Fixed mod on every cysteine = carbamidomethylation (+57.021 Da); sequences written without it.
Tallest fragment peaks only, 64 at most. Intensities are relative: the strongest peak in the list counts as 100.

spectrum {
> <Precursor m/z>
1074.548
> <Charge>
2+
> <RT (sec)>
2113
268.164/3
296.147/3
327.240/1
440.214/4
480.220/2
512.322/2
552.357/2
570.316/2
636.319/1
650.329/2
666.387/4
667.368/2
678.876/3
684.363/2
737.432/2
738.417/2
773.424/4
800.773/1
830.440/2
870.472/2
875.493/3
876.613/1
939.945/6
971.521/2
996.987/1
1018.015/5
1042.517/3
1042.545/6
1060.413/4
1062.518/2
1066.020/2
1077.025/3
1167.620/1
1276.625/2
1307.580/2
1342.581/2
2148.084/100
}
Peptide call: DPQVLIAHPDQGINGIADM[Oxidation]K
Confidence: high
Calculated monoisotopic mass: 2147.0681 Da | Matched intensity: 68% | From protein: ABC transporter substrate-binding protein (CCNA_02716, A0A0H3CCW7) | Protein positions: 118-137 | Taxon: Caulobacter vibrioides
Peak labels:
440.214	b4
480.220	y4
636.319	b12++
650.329	y6
666.387	b6
684.363	b13-NH3++
737.432	b7
870.472	b17++
971.521	b9
1042.545	precursor-CH4SO++
1062.518	y10
1066.020	precursor-NH3++
2148.084	precursor

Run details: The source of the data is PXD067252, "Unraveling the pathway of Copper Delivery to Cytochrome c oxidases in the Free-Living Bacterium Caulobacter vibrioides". The sample was prepared from Caulobacter vibrioides NA1000. The sample: strain: NA1000; material: whole cells. Digestion enzyme: trypsin. Data were collected on timsTOF Pro.